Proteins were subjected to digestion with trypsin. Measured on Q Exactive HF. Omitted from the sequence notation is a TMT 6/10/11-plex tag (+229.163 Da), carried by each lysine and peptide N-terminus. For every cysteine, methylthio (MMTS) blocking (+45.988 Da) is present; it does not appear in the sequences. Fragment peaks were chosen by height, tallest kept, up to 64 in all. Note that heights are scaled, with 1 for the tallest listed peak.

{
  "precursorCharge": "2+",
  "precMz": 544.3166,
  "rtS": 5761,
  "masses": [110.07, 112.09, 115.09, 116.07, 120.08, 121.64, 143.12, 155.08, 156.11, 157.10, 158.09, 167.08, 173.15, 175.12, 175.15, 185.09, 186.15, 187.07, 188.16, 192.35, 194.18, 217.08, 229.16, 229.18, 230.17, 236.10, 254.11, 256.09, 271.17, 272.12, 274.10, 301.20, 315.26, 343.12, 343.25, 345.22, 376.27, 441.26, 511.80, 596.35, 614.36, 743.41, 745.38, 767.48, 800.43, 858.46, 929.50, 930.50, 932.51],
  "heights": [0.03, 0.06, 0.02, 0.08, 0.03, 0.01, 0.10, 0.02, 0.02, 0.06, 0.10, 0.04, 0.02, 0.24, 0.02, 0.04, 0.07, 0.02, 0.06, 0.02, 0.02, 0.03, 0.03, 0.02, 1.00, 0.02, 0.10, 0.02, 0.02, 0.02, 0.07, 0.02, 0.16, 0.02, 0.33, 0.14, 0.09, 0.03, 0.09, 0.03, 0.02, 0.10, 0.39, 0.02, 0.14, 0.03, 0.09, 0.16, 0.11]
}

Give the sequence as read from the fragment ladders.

The precursor is at m/z 544.3166, its charge is 2+, and its neutral mass is 1086.619 Da.

From the C-terminus, the y series, with water plus one proton (19.018) as its origin:
y1 175.12: +156.10 = R
y3 345.22: +170.10 = a gap consistent with A + V, or G + L/I
y 745.38: +400.16 = residues left unassigned
From the end of the y ladder to the whole peptide (MH+): 342.25 = L/I with the terminal +229.16

b ions read from the N-terminal end; the starting point is a proton (1.007):
b1 343.25: +342.24 = L/I with the terminal +229.16
b 614.36: +271.11 = a gap consistent with D + R
b 743.41: +129.05 = E
b 800.43: +57.02 = G
Gap from the last b ion to MH+ - H2O: 269.19 = a gap consistent with L/I + R

b 800.43 plus y 175.12 differs from the neutral mass plus two protons by 113.08 = L/I

Sequence with mass gaps: L<271.11>EGLR. Leu and Ile weigh the same, so both are written L.

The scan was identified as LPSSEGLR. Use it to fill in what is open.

PSS weighs 271.117, for the gap of 271.11.
Peptide mass: 1086.624 Da (calculated).

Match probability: 0.95
Peak annotations: 112.09 Imm-R-NH3, 158.09 y1-NH3, 175.12 y1, 230.17 tag ion, 254.11 int. PSS-H2O, 256.09 int. SEG-H2O, 271.17 y2-NH3, 272.12 int. PSS, 274.10 int. SEG, 315.26 a1, 343.25 b1, 345.22 y3, 596.35 b4-H2O, 614.36 b4, 743.41 b5, 745.38 y7, 800.43 b6